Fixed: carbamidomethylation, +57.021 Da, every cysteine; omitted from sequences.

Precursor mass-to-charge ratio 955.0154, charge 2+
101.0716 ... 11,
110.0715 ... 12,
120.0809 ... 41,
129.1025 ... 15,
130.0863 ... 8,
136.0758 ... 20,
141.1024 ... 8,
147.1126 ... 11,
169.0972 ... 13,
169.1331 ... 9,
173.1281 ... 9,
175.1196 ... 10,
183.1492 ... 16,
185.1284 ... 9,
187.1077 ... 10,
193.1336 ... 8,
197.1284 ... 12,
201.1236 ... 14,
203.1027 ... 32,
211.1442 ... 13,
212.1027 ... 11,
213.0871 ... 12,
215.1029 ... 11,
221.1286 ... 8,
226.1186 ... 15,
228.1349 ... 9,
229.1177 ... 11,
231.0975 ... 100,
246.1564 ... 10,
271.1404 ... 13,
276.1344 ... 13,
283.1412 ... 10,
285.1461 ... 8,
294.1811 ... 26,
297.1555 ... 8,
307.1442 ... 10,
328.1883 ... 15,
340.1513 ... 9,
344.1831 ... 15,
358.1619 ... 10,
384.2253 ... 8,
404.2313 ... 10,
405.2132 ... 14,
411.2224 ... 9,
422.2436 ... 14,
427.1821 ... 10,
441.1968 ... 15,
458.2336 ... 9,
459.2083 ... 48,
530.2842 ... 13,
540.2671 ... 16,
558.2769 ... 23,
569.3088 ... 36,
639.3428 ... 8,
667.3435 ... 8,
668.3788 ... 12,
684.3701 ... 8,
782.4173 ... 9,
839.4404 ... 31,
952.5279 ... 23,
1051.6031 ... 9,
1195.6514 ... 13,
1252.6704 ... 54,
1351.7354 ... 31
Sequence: TELDVVGGSVLGNVFQFK, probability 99%
Mods: none
Chemical formula: C87H137N21O27
Explained intensity: 75%
Cleavages seen: 15 of 17
Observed mass: 1908.016 Da
Peaks accounted for: b2 (231.0975), y12 (1252.6704), b4 (459.2083), imm. F (120.0809), y4 (569.3088), a2 (203.1027), y7 (839.4404), y13 (1351.7354), y2 (294.1811), b5 (558.2769), y8 (952.5279), b5-H2O (540.2671), y1-H2O (129.1025), b3 (344.1831), internal-LDV (328.1883), b4-H2O (441.1968), internal-LD-CO (201.1236), y3-NH3 (405.2132), y3 (422.2436), internal-SV-H2O (169.0972), a5 (530.2842), y11 (1195.6514), internal-FQ (276.1344), internal-GNV (271.1404), b2-H2O (213.0871), y5 (668.3788), imm. Q (101.0716), internal-DV (215.1029), y1 (147.1126), internal-LD (229.1177), internal-SV (187.1077), internal-ELD (358.1619), y3-H2O (404.2313), y6 (782.4173), internal-ELD-H2O (340.1513), y9 (1051.6031), internal-VLGN (384.2253), b6-H2O (639.3428), y1-NH3 (130.0863)

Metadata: The sample was taken from Homo sapiens. Conditions of this sample: material: breast tumour tissue (FFPE) spiked with super-SILAC mix. Peptides were generated by digestion with trypsin. Peptides were fragmented with HCD.